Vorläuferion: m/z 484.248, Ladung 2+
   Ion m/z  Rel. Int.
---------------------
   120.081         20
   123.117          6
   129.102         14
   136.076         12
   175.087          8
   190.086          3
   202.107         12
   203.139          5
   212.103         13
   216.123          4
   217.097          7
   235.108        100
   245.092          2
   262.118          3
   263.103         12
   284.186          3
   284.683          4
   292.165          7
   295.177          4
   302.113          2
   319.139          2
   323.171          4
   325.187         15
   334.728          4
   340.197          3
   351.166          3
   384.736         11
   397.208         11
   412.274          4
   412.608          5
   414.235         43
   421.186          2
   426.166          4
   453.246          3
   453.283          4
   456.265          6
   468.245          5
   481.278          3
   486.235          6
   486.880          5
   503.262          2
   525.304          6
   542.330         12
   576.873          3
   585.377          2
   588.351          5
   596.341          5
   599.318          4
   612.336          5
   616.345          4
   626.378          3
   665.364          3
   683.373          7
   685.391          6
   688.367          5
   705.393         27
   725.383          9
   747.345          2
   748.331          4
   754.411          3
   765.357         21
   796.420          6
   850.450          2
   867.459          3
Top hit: DFYKPNLA (0.99)
Formula: C46H66N10O13
Calculated mass: 966.4811 Da
Bond coverage: 4 of 7
Protein: Hydroxymethylglutaryl-CoA synthase, mitochondrial (HMGCS2, P54868)
Species: Homo sapiens
Measured neutral mass: 966.481 Da
Order not shown by the fragments: D1-F2, P5-N6, L7-A8
Marked peaks:
* 235.108 = a2+
* 414.235 = y4+
* 705.393 = y6+
* 765.357 = b6+
* 120.081 = imm F
* 325.187 = int. PNL
* 212.103 = int. PN
* 263.103 = b2+
* 542.330 = y5+
* 136.076 = imm Y
* 397.208 = y4-NH3+
* 292.165 = int. YK
* 525.304 = y5-NH3+
* 688.367 = y6-NH3+
* 203.139 = y2+
* 748.331 = b6-NH3+
* 426.166 = b3+
* 453.283 = int. KPNL
* 340.197 = int. KPN
* 503.262 = int. YKPN
* 245.092 = b2-H2O+
* 747.345 = b6-H2O+

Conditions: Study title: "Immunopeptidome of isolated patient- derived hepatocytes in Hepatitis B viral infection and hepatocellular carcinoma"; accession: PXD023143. Sample source (organism): Homo sapiens. The sample: extract: HLA-I bound peptides (immunoprecipitation). Measurement was carried out with no protease digestion. Acquisition: HCD on Orbitrap Fusion Lumos.